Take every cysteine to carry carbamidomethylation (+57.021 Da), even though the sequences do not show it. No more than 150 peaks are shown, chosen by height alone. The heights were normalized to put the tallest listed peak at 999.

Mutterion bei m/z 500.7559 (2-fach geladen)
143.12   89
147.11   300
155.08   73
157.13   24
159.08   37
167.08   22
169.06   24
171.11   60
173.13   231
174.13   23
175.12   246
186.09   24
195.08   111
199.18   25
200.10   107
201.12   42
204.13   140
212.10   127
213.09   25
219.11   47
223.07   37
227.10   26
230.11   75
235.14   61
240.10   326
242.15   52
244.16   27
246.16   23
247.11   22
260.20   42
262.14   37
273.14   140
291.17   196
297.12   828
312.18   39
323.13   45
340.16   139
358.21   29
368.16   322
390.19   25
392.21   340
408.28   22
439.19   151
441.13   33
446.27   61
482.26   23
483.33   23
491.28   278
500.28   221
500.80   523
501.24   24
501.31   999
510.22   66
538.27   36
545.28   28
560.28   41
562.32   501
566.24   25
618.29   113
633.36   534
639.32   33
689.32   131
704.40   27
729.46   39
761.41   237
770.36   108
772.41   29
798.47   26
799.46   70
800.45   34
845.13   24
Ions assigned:
143.12  int(AV-CO)
147.11  y1
171.11  int(AV)
173.13  int(VT-CO)
174.13  int(VT-CO) 13C
186.09  int(QG)
200.10  int(GAA)
201.12  int(VT)
204.13  y2
212.10  a2
223.07  b2-NH3
240.10  b2
242.15  int(AAV)
291.17  y3
297.12  b3
340.16  a4
368.16  b4
392.21  y4
439.19  b5
491.28  y5
562.32  y6
633.36  y7
704.40  y8
761.41  y9
Potential peptides:
#1 [Gln->pyro-Glu]-QQGAAAVTSGK (99%)
Mods: cyclisation to pyroglutamate on the N-terminus | Chemical formula: C41H69N13O16 | Calculated mass: 999.4985 Da | Precursor error: -1.3 ppm | Intensity explained: 56% | Bond coverage: 9 of 10 | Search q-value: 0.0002 | Organism: Caenorhabditis elegans | Precursor neutral mass: 999.497 Da | Order not shown by the fragments: Q1-Q2

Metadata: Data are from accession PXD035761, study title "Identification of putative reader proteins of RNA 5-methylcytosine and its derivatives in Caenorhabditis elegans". Species of origin: Caenorhabditis elegans. Sample details: material: whole worm lysate, RNA bait pulldown; time: gravid adult; medium: NGM plates with E. coli HB101. Digestion enzyme: trypsin. Instrument for these spectra: Q Exactive. Fragments with a clear isotope pattern were recalculated as singly charged ions.